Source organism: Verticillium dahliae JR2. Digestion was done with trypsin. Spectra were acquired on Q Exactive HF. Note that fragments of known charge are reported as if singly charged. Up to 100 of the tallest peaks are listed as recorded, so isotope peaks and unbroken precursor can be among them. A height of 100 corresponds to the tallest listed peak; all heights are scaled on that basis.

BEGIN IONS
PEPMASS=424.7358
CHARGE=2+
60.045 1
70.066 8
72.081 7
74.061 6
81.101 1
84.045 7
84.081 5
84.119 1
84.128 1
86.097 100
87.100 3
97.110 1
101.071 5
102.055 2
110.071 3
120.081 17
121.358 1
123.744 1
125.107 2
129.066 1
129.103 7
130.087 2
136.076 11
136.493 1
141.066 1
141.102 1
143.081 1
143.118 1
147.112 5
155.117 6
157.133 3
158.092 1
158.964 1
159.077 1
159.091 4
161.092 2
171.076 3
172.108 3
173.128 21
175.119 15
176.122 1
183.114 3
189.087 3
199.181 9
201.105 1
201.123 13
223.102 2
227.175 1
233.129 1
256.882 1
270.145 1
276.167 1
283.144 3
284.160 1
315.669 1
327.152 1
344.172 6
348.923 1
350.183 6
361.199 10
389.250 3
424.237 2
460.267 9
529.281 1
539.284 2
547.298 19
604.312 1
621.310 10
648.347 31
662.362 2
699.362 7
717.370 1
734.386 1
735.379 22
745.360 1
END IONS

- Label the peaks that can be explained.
  86.097: imm(L/I)
648.347: y5
735.379: y6
173.128: a2
547.298: y4
175.119: y1
201.123: b2
361.199: y2
460.267: y3
72.081: imm(V)
74.061: imm(T)
344.172: y2-NH3
159.091: imm(W)
171.076: internal ST-H2O
87.100: imm(L/I) isotope
189.087: internal ST
183.114: b2-H2O
161.092: internal ST-CO
284.160: b3-H2O
158.092: y1-NH3
60.045: imm(S)
717.370: y6-H2O
176.122: y1 isotope
315.669: y5-H2O++

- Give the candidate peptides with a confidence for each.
  LSTSVWR (prob. 0.99)

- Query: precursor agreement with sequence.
  The m/z calculates to 424.7349, so the error is +2.2 ppm.

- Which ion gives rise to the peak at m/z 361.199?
  m/z 361.199 is due to y2, that is, the last 2 residues (WR), charge 1+.

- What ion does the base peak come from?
  m/z 86.097 is labelled imm(L/I), which refers to the immonium ion of leucine or isoleucine.